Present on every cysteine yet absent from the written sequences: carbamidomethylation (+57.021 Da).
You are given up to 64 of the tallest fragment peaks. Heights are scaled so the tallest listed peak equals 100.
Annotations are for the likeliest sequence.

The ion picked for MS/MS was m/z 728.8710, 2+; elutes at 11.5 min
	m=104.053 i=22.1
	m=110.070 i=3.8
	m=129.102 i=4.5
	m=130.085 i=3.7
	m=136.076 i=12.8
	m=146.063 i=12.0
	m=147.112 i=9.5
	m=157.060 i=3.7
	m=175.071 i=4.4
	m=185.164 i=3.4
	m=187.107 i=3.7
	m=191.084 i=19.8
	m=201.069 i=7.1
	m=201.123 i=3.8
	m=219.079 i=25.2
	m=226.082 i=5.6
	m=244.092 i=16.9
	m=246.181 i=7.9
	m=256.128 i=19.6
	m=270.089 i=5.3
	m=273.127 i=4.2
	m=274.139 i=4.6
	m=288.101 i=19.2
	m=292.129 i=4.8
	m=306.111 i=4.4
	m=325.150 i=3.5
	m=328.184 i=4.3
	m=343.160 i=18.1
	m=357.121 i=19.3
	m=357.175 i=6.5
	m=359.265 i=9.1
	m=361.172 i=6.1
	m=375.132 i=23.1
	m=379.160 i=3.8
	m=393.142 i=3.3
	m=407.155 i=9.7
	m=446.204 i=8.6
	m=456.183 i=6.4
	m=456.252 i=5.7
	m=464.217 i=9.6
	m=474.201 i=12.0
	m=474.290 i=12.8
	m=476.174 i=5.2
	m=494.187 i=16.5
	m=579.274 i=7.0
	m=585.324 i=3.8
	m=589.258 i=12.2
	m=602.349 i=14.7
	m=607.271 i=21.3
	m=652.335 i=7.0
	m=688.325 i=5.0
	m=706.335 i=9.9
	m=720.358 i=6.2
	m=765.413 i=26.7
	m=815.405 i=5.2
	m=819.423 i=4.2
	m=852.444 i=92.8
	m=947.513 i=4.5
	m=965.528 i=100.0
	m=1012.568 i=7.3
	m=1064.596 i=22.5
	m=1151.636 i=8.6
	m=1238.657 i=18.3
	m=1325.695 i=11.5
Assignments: 147.112 is y1; 246.181 is y2; 359.265 is y3; 474.290 is y4; 602.349 is y5; 765.413 is y6; 852.444 is y7; 965.528 is y8; 1064.596 is y9; 1151.636 is y10; 1238.657 is y11; 1325.695 is y12; 219.079 is b2; 306.111 is b3; 393.142 is b4; 129.102 is y1-18; 130.085 is y1-17; 585.324 is y5-17; 947.513 is y8-18; 201.069 is b2-18; 288.101 is b3-18; 375.132 is b4-18; 474.201 is b5-18; 191.084 is a2; 720.358 is p-17^2; 157.060 is internal SS-18; 175.071 is internal SS; 187.107 is internal SV; 201.123 is internal IS; 244.092 is internal QD; 256.128 is internal SSV-18; 274.139 is internal SSV; 292.129 is internal YQ; 328.184 is internal DLV; 357.175 is internal QDL; 361.172 is internal SSSV; 379.160 is internal SYQ; 407.155 is internal YQD; 494.187 is internal SYQD; 104.053 is immonium M; 136.076 is immonium Y
First choice: MSSSVISYQDLVK
P(correct): 99%
Modifications: none
Formula: C63H105N15O22S
Monoisotopic mass: 1455.7279 Da
Cleavages seen: 12 of 12
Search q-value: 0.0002
Neutral mass: 1455.727 Da
Residues the ladder does not order: none

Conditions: Proteins were subjected to digestion with trypsin. The peptides were measured on Orbitrap Fusion Lumos.